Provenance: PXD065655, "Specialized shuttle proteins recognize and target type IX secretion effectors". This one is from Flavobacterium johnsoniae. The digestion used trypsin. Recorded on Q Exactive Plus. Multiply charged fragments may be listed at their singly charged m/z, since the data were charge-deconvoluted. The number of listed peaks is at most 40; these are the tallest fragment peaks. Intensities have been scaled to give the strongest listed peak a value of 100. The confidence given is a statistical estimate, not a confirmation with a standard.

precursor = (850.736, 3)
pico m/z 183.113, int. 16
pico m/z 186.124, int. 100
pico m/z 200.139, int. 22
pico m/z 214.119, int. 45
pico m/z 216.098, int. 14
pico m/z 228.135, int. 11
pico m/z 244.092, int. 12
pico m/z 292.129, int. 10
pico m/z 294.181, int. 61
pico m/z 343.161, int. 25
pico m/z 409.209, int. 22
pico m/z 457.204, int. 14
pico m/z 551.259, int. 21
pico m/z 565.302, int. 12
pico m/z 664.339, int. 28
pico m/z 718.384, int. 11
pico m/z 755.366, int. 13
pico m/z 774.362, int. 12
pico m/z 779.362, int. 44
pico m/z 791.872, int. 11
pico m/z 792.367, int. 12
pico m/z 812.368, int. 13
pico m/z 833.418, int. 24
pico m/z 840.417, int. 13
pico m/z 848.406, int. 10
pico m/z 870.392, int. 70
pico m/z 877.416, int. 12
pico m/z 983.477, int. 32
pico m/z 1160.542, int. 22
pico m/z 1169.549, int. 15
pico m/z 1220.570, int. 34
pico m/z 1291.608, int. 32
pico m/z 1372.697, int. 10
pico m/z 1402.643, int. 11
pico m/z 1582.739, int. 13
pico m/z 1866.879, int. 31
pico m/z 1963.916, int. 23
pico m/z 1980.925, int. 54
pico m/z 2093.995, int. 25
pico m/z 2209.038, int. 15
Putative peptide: NVENINNGLYQAGEH[Carbamidomethyl]FQGVDFK [0.55]; alternatively NVENINNGLYQAGE[Carbamidomethyl]HFQGVDFK [0.20]
Fragment ions (first sequence): 186.124: a2, 200.139: internal NI-CO, 214.119: b2, 216.098: internal EN-CO, 228.135: internal NI, 244.092: internal EN, 292.129: internal YQ, 294.181: y2, 343.161: b3, 409.209: y3, 457.204: b4, 565.302: y5, 791.872: y13++, 792.367: y13++ 13C, 840.417: y7, 848.406: y14++, 1160.542: y20-NH3++, 1220.570: y10, 1291.608: y11, 1402.643: y12-NH3, 1582.739: y13, 1866.879: y16, 1963.916: y17-NH3, 1980.925: y17, 2093.995: y18